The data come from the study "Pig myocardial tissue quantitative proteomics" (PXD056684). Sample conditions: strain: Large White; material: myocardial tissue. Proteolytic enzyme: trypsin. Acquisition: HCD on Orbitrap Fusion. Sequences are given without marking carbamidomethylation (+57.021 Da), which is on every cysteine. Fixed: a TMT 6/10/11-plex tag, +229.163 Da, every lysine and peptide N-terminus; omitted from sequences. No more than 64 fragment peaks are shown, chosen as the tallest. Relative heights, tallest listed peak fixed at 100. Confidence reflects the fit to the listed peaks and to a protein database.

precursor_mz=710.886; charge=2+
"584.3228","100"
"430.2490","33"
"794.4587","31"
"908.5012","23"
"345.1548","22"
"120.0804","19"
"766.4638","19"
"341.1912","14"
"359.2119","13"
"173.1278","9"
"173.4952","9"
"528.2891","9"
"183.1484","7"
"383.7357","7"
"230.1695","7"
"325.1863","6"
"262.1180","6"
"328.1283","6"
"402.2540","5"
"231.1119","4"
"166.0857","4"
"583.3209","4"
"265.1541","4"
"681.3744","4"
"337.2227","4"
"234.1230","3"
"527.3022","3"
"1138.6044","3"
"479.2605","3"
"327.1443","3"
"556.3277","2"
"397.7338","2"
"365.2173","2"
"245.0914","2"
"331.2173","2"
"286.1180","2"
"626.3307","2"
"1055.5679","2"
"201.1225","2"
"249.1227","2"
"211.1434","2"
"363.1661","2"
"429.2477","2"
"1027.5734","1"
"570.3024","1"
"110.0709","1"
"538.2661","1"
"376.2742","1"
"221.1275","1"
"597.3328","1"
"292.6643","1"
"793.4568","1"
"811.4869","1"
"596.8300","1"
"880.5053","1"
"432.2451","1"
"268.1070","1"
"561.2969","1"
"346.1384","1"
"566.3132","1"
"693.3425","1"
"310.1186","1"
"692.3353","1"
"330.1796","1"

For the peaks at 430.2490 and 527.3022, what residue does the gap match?
The residue mass of proline (P) is 97.0528, which matches the gap of 97.0532.

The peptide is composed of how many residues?
Length: 11 residues.

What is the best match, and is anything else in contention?
1. EAPGPINFTVF 99%

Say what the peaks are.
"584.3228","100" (b(4))
"430.2490","33" (b(2))
"794.4587","31" (b(6))
"908.5012","23" (b(7))
"345.1548","22" (NFT-H2O internal)
"120.0804","19" (imm. F)
"766.4638","19" (a(6))
"341.1912","14" (?)
"359.2119","13" (b(1))
"173.1278","9" (TV-CO internal)
"173.4952","9" (?)
"528.2891","9" (?)
"183.1484","7" (PI-CO internal)
"383.7357","7" (?)
"230.1695","7" (cleaved tag)
"325.1863","6" (PIN internal)
"262.1180","6" (NF internal)
"328.1283","6" (?)
"402.2540","5" (a(2))
"231.1119","4" (FT-H2O internal)
"166.0857","4" (y(1))
"583.3209","4" (?)
"265.1541","4" (y(2))
"681.3744","4" (b(5))
"337.2227","4" (?)
"234.1230","3" (NF-CO internal)
"527.3022","3" (b(3))
"1138.6044","3" (b(9)-H2O)
"479.2605","3" (PGPIN internal)
"327.1443","3" (?)
"556.3277","2" (a(4))
"397.7338","2" (?)
"365.2173","2" (PGPI internal)
"245.0914","2" (?)
"331.2173","2" (a(1))
"286.1180","2" (?)
"626.3307","2" (PGPINF internal)
"1055.5679","2" (b(8))
"201.1225","2" (TV internal)
"249.1227","2" (FT internal)
"211.1434","2" (PI internal)
"363.1661","2" (NFT internal)
"429.2477","2" (?)
"1027.5734","1" (a(8))
"570.3024","1" (?)
"110.0709","1" (?)
"538.2661","1" (?)
"376.2742","1" (?)
"221.1275","1" (FT-CO internal)
"597.3328","1" (?)
"292.6643","1" (?)
"793.4568","1" (?)
"811.4869","1" (?)
"596.8300","1" (?)
"880.5053","1" (a(7))
"432.2451","1" (?)
"268.1070","1" (?)
"561.2969","1" (?)
"346.1384","1" (?)
"566.3132","1" (b(4)-H2O)
"693.3425","1" (?)
"310.1186","1" (?)
"692.3353","1" (?)
"330.1796","1" (?)

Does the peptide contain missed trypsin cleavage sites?
No site was missed.